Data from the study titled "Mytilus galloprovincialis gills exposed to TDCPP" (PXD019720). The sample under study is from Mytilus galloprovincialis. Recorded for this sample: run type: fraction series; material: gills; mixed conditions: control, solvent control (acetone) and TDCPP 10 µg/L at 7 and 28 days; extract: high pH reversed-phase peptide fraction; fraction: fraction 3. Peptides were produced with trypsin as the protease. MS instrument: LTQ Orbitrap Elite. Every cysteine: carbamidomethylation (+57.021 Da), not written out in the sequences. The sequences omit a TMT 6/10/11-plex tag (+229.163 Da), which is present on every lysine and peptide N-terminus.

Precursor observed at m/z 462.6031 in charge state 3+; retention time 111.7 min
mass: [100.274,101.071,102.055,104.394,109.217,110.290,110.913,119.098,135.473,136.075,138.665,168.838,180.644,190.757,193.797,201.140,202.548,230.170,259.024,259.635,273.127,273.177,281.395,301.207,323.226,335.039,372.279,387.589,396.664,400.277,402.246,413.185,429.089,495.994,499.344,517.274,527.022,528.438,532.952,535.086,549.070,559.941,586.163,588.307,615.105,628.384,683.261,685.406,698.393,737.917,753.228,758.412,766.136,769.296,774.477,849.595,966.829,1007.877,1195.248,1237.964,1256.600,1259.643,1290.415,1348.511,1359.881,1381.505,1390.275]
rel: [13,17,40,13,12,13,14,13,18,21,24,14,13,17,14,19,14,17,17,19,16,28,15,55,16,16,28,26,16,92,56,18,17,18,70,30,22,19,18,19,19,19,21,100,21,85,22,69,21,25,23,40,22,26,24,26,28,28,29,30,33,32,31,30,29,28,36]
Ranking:
1. AVVEGIADQVR: firm, 99%
Mods: only the fixed ones | Error: -0.2 ppm | Intensity explained: 38% | Backbone bonds with an ion: 8 of 10 | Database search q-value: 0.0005 | Order not fixed by the main ion series: Q9-R11
Ion assignments: 402.246: y3 +QVR | 517.274: y4 +D | 588.307: y5 +A | 758.412: y7 +GI | 301.207: b1 +A | 400.277: b2 +V | 499.344: b3 +V | 628.384: b4 +E | 685.406: b5 +G | 372.279: a2 | 101.071: immonium Q | 102.055: immonium E | 230.170: cleaved tag